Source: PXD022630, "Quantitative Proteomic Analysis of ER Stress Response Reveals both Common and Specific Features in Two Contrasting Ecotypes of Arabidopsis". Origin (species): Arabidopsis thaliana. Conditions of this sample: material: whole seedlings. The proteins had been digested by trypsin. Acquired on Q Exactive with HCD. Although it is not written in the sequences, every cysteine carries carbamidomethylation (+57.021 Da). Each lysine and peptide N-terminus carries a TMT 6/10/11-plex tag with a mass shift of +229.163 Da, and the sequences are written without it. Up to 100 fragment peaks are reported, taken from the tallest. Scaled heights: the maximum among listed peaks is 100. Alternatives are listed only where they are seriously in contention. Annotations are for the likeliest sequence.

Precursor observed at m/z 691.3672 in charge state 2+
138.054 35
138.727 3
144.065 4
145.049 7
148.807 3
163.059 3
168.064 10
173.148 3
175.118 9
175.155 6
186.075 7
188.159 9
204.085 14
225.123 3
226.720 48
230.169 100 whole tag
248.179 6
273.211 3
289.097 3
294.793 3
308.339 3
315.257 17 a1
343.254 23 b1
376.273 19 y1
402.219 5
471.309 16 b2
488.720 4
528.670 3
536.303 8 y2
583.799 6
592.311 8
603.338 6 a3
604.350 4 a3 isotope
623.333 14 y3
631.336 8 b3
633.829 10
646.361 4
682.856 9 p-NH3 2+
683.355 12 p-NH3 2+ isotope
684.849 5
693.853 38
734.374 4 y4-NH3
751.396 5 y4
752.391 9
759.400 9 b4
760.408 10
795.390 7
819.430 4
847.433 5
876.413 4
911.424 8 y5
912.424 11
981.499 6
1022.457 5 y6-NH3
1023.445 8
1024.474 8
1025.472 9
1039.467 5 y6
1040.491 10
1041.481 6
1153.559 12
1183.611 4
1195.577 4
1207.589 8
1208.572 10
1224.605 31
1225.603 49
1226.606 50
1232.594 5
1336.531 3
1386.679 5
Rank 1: LQCQSCK - secure, 99%
Elemental formula: C51[13C]8H102N14[15N]2O17S2
Share of listed intensity explained: 33%
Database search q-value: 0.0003